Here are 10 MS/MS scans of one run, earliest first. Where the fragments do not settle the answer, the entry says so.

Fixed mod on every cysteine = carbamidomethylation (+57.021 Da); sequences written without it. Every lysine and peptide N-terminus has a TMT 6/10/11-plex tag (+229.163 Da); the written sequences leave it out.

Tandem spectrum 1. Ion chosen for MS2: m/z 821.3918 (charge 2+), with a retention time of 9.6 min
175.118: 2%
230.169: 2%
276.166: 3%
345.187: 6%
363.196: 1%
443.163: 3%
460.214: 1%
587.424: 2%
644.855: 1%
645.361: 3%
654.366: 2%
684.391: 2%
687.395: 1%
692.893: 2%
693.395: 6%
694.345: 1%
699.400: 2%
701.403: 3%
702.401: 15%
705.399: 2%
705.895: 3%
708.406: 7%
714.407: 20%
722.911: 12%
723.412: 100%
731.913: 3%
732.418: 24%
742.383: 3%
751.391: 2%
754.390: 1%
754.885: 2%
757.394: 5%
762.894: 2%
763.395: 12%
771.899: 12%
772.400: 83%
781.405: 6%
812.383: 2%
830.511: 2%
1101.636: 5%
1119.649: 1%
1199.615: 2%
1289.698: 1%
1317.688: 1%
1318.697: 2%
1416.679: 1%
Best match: KS(ph)SSRDS(ph)TR
Probability: 40%
Other contenders: KSS(ph)SRDS(ph)TR (30%); KSSS(ph)RDS(ph)TR (25%)
Precursor neutral mass: 1640.769 Da
Fragment annotation under the best match:
y1 175.118
cleaved tag 230.169
y2 276.166
y3-H3PO4 345.187
y3 443.163
y4-H3PO4 460.214
b1 587.424
p-H3PO4++ 772.400
p-H2O++ 812.383
b4-H3PO4 830.511
b6-H3PO4 1101.636
b6 1199.615

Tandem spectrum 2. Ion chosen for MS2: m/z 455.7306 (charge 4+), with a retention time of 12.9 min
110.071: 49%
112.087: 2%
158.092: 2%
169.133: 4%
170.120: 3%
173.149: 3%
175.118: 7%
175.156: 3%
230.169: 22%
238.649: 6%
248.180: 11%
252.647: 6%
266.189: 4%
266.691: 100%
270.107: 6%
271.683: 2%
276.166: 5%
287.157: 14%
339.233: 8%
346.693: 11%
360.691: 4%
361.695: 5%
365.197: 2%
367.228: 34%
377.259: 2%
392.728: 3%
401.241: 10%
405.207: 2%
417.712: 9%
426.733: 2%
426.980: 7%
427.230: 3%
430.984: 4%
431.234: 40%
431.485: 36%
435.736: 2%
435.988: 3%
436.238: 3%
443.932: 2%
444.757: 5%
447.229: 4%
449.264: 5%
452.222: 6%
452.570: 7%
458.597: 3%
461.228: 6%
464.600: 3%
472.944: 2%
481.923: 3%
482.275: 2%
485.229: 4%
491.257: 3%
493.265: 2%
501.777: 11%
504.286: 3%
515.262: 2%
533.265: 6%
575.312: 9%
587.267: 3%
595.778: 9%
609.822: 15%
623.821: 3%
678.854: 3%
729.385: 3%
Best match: HHS(ph)FNSPGDKR
Probability: 99%
Modifications: phosphorylation on S3
Formula: C70[13C]8H121N22[15N]2O24P
Monoisotopic mass: 1818.8932 Da
Precursor neutral mass: 1818.893 Da
Fragment annotation:
imm(H) 110.071
imm(R-NH3) 112.087
y1-NH3 158.092
y1 175.118
cleaved tag 230.169
b2++ 252.647
y2++ 266.691
internal PGD 270.107
b3-H3PO4++ 287.157
a1 339.233
b4-H3PO4++ 360.691
b1 367.228
y5-NH3++ 392.728
y5++ 401.241
b5-H3PO4++ 417.712
p-H3PO4++++ 431.234
p-H3PO4++++ M+1 431.485
y6++ 444.757
b6-H3PO4++ 461.228
y10+++ 485.229
y7-NH3++ 493.265
y7++ 501.777
b2 504.286
y8++ 575.312
b9-H3PO4++ 595.778
y9-H3PO4++ 609.822

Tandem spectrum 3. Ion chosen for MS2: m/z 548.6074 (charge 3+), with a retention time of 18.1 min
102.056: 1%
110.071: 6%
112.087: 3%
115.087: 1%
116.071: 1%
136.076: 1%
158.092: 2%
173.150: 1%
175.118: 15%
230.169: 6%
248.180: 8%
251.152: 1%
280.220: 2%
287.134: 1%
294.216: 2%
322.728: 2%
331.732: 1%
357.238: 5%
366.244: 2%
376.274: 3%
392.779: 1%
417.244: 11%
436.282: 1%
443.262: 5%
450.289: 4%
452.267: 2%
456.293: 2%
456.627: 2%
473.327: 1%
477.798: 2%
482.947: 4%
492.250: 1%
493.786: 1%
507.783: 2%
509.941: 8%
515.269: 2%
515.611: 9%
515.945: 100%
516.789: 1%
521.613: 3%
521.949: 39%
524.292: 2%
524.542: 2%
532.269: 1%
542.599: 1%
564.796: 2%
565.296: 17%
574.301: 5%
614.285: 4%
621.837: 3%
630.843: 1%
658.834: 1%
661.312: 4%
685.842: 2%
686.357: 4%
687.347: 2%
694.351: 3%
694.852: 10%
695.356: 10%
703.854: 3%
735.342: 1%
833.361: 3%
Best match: KGS(ph)GDEDLER
Probability: 99%
Modifications: phosphorylation on S3
Formula: C59[13C]8H113N16[15N]2O27P
Monoisotopic mass: 1642.7969 Da
Precursor neutral mass: 1642.800 Da
Fragment annotation:
imm(E) 102.056
imm(R-NH3) 112.087
y1-NH3 158.092
y1 175.118
cleaved tag 230.169
y2-NH3 287.134
b1++ 294.216
b2++ 322.728
b3-H3PO4++ 357.238
y3 417.244
b5-H3PO4++ 443.262
b5++ 492.250
b6-H3PO4++ 507.783
p-H3PO4+++ 515.945
y4 532.269
p-H2O+++ 542.599
b7-H3PO4++ 565.296
b7++ 614.285
b8-H3PO4++ 621.837
y5 661.312
b9-H3PO4++ 686.357
b9++ 735.342
y7 833.361

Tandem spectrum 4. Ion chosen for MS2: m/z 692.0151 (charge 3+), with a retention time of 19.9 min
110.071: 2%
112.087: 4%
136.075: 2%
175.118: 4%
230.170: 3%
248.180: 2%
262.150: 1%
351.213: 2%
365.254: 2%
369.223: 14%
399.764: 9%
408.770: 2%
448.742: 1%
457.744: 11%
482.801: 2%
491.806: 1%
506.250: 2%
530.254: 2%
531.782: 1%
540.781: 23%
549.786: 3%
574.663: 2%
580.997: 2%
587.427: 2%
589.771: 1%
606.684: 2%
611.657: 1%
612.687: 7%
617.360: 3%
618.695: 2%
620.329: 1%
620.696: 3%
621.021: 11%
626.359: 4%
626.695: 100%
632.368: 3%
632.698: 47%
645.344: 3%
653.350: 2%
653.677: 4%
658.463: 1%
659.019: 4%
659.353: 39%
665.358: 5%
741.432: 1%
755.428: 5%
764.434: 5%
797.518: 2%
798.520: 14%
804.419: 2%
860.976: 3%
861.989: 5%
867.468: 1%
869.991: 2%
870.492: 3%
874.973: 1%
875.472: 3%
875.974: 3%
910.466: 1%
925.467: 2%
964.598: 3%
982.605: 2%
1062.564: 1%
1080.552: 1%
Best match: KAAS(ph)PS(ph)PYREPPR
Probability: 99%
Modifications: phosphorylation on S4 and phosphorylation on S6
Formula: C80[13C]8H144N22[15N]2O29P2
Monoisotopic mass: 2073.0215 Da
Precursor neutral mass: 2073.023 Da
Fragment annotation:
imm(R-NH3) 112.087
imm(Y) 136.075
y1 175.118
cleaved tag 230.170
y3-H2O 351.213
b3++ 365.254
y3 369.223
b4-H3PO4++ 399.764
y7-H2O++ 448.742
y7++ 457.744
y9-H3PO4++ 540.781
b1 587.427
y9++ 589.771
b2 658.463
p-H3PO4+++ 659.353
b4-H3PO4 798.520
b10-H3PO4++ 804.419
b6-H3PO4 1062.564
y9-H3PO4 1080.552

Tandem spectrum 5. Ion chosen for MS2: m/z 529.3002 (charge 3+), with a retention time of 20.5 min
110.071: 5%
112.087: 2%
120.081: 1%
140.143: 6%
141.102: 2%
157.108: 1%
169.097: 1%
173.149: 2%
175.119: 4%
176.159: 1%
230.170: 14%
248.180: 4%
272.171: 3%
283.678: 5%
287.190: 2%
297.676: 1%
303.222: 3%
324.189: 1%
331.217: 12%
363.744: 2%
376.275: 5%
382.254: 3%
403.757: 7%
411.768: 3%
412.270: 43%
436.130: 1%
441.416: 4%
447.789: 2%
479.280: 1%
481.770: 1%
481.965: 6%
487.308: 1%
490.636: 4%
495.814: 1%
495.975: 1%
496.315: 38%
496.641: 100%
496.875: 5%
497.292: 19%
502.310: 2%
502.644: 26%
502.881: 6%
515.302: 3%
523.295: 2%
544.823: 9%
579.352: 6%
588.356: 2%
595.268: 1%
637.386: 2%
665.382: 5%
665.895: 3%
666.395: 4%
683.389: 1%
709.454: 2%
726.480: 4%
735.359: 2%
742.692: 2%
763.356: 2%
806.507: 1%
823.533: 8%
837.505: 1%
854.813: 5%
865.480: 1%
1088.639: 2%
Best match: TPS(ph)PAPPKPR
Probability: 98%
Modifications: phosphorylation on S3
Formula: C63[13C]8H119N16[15N]2O20P
Monoisotopic mass: 1584.8795 Da
Precursor neutral mass: 1584.879 Da
Fragment annotation:
imm(R-NH3) 112.087
internal PA-CO 141.102
y1-H2O 157.108
internal PA 169.097
y1 175.119
cleaved tag 230.170
y2 272.171
a1 303.222
b1 331.217
y4++ 363.744
y5-NH3++ 403.757
y5++ 412.270
y6++ 447.789
y7++ 496.315
p-H3PO4+++ 496.641
b3-H3PO4 497.292
p-H2O+++ 523.295
y9-H3PO4++ 579.352
b3 595.268
b5-H3PO4 665.382
y4-NH3 709.454
y4 726.480
a5 735.359
b5 763.356
y5-NH3 806.507
y5 823.533

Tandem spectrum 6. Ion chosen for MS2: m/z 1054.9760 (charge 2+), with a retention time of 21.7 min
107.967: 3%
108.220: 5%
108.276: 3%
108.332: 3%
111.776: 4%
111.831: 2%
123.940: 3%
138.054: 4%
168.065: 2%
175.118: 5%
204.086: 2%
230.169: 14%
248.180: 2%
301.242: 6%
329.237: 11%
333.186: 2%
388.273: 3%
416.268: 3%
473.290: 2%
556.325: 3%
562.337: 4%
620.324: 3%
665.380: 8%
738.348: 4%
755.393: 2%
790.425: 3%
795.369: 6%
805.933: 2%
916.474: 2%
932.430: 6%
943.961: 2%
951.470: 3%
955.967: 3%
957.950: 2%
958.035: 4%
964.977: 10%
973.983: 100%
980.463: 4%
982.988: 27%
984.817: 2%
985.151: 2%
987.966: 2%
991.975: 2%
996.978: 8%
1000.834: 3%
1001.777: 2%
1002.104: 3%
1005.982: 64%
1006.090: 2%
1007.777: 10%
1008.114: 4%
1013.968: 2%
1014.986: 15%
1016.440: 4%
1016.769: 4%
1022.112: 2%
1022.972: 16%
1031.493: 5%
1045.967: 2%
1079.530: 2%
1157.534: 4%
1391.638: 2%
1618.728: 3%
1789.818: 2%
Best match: VSGM(ox)YAGS(ph)VHGGAGGYGTR
Probability: 99%
Modifications: oxidation on M4 and phosphorylation on S8
Formula: C83[13C]4H135N25[15N]O31PS
Monoisotopic mass: 2107.9349 Da
Precursor neutral mass: 2107.937 Da
Fragment annotation:
y1 175.118
cleaved tag 230.169
a1 301.242
b1 329.237
y3 333.186
a2 388.273
b2 416.268
b3 473.290
b4-CH4SO 556.325
b4 620.324
y8 738.348
b6-CH4SO 790.425
y9 795.369
y10 932.430
b8-H3PO4 980.463
p-H3PO4++ 1005.982
p-CH4SO++ 1022.972
y11 1031.493
p-H2O++ 1045.967
b9-H3PO4 1079.530
y13-H3PO4 1157.534
y15-H3PO4 1391.638

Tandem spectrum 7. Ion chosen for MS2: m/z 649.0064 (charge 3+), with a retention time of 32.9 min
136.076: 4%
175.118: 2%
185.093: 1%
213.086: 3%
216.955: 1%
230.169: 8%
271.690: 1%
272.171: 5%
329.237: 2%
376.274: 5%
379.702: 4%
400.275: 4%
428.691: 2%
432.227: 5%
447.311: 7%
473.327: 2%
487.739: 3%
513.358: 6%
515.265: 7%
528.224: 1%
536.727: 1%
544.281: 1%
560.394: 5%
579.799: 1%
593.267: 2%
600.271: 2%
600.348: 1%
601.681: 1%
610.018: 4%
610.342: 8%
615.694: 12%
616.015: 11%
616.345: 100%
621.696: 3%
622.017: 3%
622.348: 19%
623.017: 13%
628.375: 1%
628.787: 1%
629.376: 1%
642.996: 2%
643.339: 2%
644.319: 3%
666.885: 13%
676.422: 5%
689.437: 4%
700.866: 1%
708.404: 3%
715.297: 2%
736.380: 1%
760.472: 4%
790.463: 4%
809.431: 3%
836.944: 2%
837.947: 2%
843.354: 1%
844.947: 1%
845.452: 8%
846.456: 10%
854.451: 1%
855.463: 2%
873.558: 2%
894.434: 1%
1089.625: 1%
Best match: SDT(ph)SRSELAELAK
Probability: 80%
Other contenders: SDTS(ph)RSELAELAK (20%)
Precursor neutral mass: 1943.997 Da
Fragment annotation under the best match:
cleaved tag 230.169
y1 376.274
b5-H3PO4++ 379.702
b5++ 428.691
b2 432.227
y2 447.311
b7-H3PO4++ 487.739
b3-H3PO4 515.265
b7++ 536.727
b8-H3PO4++ 544.281
y3 560.394
b9-H3PO4++ 579.799
b8++ 593.267
p-H3PO4+++ 616.345
b9++ 628.787
p-H2O+++ 642.996
b10-H3PO4++ 644.319
y10++ 666.885
y4 689.437
b11-H3PO4++ 700.866
y11-H3PO4++ 708.404
b12-H3PO4++ 736.380
y5 760.472
y6 873.558
y8 1089.625

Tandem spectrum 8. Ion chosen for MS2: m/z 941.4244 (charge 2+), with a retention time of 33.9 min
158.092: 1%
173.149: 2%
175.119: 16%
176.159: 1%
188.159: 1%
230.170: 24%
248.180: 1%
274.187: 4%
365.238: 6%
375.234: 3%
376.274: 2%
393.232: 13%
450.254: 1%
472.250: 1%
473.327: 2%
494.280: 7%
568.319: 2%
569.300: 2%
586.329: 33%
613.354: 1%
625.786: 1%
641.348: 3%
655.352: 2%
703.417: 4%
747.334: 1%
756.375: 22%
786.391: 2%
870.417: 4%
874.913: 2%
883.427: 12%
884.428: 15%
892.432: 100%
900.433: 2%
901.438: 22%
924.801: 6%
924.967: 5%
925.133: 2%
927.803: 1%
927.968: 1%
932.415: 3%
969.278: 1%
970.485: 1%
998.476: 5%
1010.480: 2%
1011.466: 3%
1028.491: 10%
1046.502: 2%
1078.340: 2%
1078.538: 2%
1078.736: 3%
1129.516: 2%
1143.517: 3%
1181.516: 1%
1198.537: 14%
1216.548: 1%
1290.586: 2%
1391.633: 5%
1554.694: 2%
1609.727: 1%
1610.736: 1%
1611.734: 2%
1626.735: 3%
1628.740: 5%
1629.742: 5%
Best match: YTFDQNMS(ph)PNTVR
Probability: 99%
Modifications: phosphorylation on S8
Formula: C75[13C]4H122N20[15N]O28PS
Monoisotopic mass: 1880.8331 Da
Precursor neutral mass: 1880.834 Da
Fragment annotation:
y1-NH3 158.092
y1 175.119
cleaved tag 230.170
y2 274.187
a1 365.238
y3 375.234
b1 393.232
y4-NH3 472.250
b2 494.280
y5-H2O 568.319
y5-NH3 569.300
y5 586.329
a3 613.354
b3 641.348
y6-H3PO4 655.352
b4 756.375
y7-H3PO4 786.391
b5 884.428
p-H3PO4++ 892.432
y8-H3PO4 900.433
p-H2O++ 932.415
a6 970.485
b6 998.476
y9-H3PO4 1028.491
b7 1129.516
y10-H3PO4 1143.517
b8-H3PO4 1198.537
y11-H3PO4 1290.586
y12-H3PO4 1391.633

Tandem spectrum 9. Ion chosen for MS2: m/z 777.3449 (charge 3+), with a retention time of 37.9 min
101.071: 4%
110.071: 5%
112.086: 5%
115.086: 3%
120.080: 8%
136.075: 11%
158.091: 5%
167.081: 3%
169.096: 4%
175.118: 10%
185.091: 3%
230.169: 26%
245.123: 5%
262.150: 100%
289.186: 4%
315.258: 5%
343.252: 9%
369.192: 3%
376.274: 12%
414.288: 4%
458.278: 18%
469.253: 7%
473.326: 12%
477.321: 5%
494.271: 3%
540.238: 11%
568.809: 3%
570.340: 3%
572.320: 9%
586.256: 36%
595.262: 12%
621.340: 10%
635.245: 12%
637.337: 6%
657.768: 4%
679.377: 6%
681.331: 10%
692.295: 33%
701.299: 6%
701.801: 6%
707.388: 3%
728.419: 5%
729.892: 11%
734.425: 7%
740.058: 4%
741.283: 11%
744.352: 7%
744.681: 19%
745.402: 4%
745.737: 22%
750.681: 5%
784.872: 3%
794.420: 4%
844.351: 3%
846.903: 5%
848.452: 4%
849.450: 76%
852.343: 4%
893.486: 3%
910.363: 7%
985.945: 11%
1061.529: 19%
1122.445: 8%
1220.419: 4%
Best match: IDYLDPDYRS(ph)QDYDSR
Probability: 99%
Modifications: phosphorylation on S10
Formula: C95[13C]4H146N24[15N]O38P
Monoisotopic mass: 2329.0103 Da
Precursor neutral mass: 2329.013 Da
Fragment annotation:
imm(Q) 101.071
imm(R-NH3) 112.086
imm(Y) 136.075
y1-NH3 158.091
y1 175.118
cleaved tag 230.169
y2-NH3 245.123
y2 262.150
a1 315.258
b1 343.252
b2 458.278
y4 540.238
y9-H3PO4++ 586.256
b3 621.340
y9++ 635.245
y11-H3PO4++ 692.295
b4 734.425
y11++ 741.283
p-H3PO4+++ 744.681
b12-H3PO4++ 846.903
b5 849.450
y7-H3PO4 852.343
b14-H3PO4++ 985.945
b7 1061.529

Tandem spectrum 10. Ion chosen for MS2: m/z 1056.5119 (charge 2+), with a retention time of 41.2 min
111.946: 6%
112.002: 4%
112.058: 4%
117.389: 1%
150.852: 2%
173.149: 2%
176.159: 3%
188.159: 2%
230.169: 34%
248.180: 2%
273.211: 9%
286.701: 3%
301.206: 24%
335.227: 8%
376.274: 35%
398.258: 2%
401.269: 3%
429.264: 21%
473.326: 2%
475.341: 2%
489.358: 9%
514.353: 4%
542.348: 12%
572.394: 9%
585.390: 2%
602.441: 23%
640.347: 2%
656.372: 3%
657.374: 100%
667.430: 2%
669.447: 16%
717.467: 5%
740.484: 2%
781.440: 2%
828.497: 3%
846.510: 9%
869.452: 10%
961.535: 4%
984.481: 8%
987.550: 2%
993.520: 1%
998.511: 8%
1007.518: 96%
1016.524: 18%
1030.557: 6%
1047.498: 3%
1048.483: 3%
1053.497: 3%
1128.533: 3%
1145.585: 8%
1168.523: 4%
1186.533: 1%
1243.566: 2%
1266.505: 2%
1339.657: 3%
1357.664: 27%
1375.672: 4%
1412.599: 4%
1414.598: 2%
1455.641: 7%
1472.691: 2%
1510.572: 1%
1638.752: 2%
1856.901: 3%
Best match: AQLDPDDS(ph)DEDLLK
Probability: 99%
Modifications: phosphorylation on S8
Formula: C81[13C]8H145N18[15N]2O36P
Monoisotopic mass: 2111.0077 Da
Precursor neutral mass: 2111.009 Da
Fragment annotation:
cleaved tag 230.169
a1 273.211
b1 301.206
y1 376.274
a2 401.269
b2 429.264
y2 489.358
a3 514.353
b3 542.348
y3 602.441
b4-NH3 640.347
b4 657.374
y4 717.467
y5-H2O 828.497
y5 846.510
b6 869.452
y6 961.535
b7 984.481
p-H3PO4++ 1007.518
y7-H3PO4 1030.557
p-H2O++ 1047.498
b8-H3PO4 1053.497
y7 1128.533
y8-H3PO4 1145.585
b9-H3PO4 1168.523
y8 1243.566
b9 1266.505
y10-H3PO4 1357.664
b11-H3PO4 1412.599
y10 1455.641
y11-H3PO4 1472.691
b11 1510.572
b13-H3PO4 1638.752

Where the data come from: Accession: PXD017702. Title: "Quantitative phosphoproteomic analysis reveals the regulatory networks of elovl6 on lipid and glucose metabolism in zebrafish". The biological material was derived from Danio rerio. Liver lysis in 8 M urea, trypsin digestion, TMT labelling and pooling, high-pH reverse-phase fractionation into 6 fractions, IMAC phosphopeptide enrichment; nanoLC (EASY-nLC 1000) Q Exactive Plus DDA, HCD. The sample: material: liver; extract: IMAC phosphopeptide enrichment; tmt mix: wild type and elovl6 knockout livers. Digest: trypsin. Spectra were acquired by HCD fragmentation; the instrument was Q Exactive Plus.